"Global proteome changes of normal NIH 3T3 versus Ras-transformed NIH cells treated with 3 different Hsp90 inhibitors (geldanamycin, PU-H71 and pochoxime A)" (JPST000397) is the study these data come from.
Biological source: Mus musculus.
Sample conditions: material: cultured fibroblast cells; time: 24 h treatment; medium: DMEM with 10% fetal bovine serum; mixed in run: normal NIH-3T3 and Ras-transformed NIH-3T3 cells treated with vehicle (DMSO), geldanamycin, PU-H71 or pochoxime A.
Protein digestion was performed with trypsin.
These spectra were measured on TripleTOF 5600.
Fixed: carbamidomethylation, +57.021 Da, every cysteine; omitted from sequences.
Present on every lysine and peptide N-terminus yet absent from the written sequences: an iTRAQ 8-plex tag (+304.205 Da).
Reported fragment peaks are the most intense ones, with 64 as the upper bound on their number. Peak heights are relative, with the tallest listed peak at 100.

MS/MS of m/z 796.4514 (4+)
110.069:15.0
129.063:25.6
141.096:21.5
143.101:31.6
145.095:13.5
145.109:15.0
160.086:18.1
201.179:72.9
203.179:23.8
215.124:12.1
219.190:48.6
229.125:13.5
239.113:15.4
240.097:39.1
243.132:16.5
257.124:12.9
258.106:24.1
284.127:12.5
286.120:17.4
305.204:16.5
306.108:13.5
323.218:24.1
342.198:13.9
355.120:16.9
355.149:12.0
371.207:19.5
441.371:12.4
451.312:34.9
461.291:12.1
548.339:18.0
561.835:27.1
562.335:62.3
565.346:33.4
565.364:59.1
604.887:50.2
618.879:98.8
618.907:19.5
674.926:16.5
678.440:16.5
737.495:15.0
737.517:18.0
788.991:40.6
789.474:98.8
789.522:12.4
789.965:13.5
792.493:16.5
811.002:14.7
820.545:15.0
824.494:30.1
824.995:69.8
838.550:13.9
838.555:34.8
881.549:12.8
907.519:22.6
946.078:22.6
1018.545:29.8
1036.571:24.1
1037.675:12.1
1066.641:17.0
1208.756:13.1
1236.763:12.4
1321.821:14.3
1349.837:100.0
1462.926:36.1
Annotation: {"y1": 451.312, "y2": 565.364, "y3": 678.440, "y4": 792.493, "y5": 907.519, "y6": 1036.571, "b1": 737.517, "b2": 838.555, "b4": 1066.641, "b5^2+": 562.335, "b6": 1236.763, "b6^2+": 618.879, "b7": 1349.837, "b8": 1462.926, "b9^2+": 789.474, "b10^2+": 824.995, "b11^2+": 881.549, "b12^2+": 946.078, "y2-17": 548.339, "y6-18": 1018.545, "b2-18": 820.545, "a6": 1208.756, "internal-EQ-18": 240.097, "internal-LE": 243.132, "internal-QQ": 257.124, "internal-EQ": 258.106, "internal-PMG": 286.120}
Candidate sequences:
- KTPMGIILDALEQQEDNINK (prob. 0.99)
Mods: only the fixed ones
Elemental formula: C118[13C]21H236N35[15N]3O43S
Precursor mass error: -0.6 ppm
Share of listed intensity explained: 54%
Taxon: Mus musculus
Measured neutral mass: 3181.776 Da
Stretches of unproven order: P3-M4